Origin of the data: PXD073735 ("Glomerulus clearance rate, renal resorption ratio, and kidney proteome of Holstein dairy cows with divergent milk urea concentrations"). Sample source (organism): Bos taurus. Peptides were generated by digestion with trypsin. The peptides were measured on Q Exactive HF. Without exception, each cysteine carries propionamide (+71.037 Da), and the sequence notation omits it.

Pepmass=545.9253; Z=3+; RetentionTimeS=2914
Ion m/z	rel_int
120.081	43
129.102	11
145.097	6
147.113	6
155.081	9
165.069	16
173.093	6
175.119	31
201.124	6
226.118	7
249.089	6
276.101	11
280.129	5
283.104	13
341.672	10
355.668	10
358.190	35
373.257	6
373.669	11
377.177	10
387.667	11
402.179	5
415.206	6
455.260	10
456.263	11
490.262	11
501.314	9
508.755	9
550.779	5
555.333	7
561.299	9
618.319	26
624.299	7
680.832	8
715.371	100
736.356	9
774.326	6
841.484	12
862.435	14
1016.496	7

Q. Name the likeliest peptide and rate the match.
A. M(ox)QIM(ox)THFPGAISDR
Match probability: 0.99
Next best: none found

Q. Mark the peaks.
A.
* 175.119 = y1
* 377.177 = y3
* 490.262 = y4
* 561.299 = y5
* 618.319 = y6
* 715.371 = y7
* 358.190 = y7^2
* 862.435 = y8
* 550.779 = y10^2
* 624.299 = y11^2
* 680.832 = y12^2
* 276.101 = b2
* 774.326 = b6
* 387.667 = b6^2
* 736.356 = y13-17^2
* 155.081 = int(PG)
* 201.124 = int(IS)
* 226.118 = int(PGA)
* 249.089 = int(M(ox)T)
* 120.081 = immonium F